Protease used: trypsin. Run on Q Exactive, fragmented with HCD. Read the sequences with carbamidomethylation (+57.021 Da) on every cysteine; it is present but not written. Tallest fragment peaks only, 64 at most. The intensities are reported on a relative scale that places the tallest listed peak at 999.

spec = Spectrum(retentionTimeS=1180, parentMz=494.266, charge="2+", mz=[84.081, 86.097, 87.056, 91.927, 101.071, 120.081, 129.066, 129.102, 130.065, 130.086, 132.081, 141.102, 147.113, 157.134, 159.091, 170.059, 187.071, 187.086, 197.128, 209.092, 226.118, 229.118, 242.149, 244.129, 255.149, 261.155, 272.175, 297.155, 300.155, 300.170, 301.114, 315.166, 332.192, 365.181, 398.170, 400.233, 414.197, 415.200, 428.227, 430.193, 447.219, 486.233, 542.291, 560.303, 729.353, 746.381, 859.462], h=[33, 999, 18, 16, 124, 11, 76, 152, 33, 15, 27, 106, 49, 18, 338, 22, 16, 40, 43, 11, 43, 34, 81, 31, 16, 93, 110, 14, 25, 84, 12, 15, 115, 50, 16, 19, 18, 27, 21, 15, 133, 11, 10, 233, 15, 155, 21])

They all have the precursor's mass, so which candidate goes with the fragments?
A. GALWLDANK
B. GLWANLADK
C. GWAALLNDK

GALWLDANK, labeled A.

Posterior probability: 0.99
Ion assignments: 84.081 (immonium K-NH3), 86.097 (immonium L/I), 87.056 (immonium N), 101.071 (a2), 129.066 (b2), 129.102 (y1-H2O), 130.086 (y1-NH3), 147.113 (y1), 159.091 (immonium W), 187.071 (internal DA), 229.118 (internal LD), 242.149 (b3), 244.129 (y2-NH3), 261.155 (y2), 272.175 (internal LW-CO), 300.155 (internal LDA), 300.170 (internal LW), 301.114 (internal DAN), 315.166 (y3-NH3), 332.192 (y3), 365.181 (y6-NH3++), 400.233 (a4), 414.197 (internal LDAN), 428.227 (b4), 430.193 (y4-NH3), 447.219 (y4), 486.233 (internal WLDA), 542.291 (y5-H2O), 560.303 (y5), 729.353 (y6-NH3), 746.381 (y6), 859.462 (y7)